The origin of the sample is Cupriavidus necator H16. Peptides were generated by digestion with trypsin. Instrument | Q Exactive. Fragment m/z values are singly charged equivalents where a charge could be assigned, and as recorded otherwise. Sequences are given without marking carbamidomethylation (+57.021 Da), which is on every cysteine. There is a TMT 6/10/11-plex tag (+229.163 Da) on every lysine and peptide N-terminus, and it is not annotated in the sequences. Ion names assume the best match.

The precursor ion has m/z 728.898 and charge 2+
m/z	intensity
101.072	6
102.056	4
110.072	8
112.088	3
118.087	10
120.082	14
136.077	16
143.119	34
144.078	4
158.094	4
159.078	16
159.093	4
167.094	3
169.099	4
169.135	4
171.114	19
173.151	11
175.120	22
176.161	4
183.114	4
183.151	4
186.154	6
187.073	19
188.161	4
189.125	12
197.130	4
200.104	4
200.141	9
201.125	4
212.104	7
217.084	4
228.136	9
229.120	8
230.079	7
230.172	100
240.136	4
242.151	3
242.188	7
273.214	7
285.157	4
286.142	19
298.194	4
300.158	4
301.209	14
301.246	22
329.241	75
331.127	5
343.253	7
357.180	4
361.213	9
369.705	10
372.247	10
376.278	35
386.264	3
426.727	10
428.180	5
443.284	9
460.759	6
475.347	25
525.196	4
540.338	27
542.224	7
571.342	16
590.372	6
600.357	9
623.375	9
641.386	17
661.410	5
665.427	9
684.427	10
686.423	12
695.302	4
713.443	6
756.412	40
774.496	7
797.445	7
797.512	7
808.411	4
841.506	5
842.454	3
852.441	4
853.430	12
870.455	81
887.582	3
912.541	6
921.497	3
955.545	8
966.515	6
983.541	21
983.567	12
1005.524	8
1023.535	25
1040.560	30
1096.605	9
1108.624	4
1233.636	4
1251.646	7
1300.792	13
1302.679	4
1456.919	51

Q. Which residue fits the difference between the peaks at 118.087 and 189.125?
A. The gap equals 71.038 and corresponds to alanine (A), which has a residue mass of 71.037.

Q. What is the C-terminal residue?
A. The residue is valine (V).

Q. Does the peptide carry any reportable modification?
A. No, there is none to report.

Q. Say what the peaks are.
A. y(1)+ = 118.09, y(2)+ = 189.13, b(1)+ = 329.24, b(3)+ = 540.34, b(4)+ = 641.39, b(5)+ = 756.41, b(6)+ = 870.46, b(7)+ = 983.54, b(8)+ = 1040.56, y(2)-H2O+ = 171.11, y(3)-H2O+ = 286.14, b(4)-H2O+ = 623.38, b(6)-H2O+ = 852.44, b(6)-NH3+ = 853.43, b(7)-NH3+ = 966.52, b(8)-NH3+ = 1023.54, b(10)-NH3+ = 1251.65, a(1)+ = 301.25, a(7)+ = 955.55, int NLG = 285.16, int LDA = 300.16, int NTD = 331.13, int GLDA = 357.18, int PNTD = 428.18, int PNTDN = 542.22, cleaved tag = 230.17

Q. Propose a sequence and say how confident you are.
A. VPNTDNLGLDAV 0.99

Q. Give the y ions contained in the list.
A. y1 and y2.

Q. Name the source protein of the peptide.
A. Dihydrolipoyl dehydrogenase (odhL, P52992), residues 282 to 293.

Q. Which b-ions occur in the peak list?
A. b1, b3, b4, b5, b6, b7 and b8.

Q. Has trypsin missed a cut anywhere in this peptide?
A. No missed sites.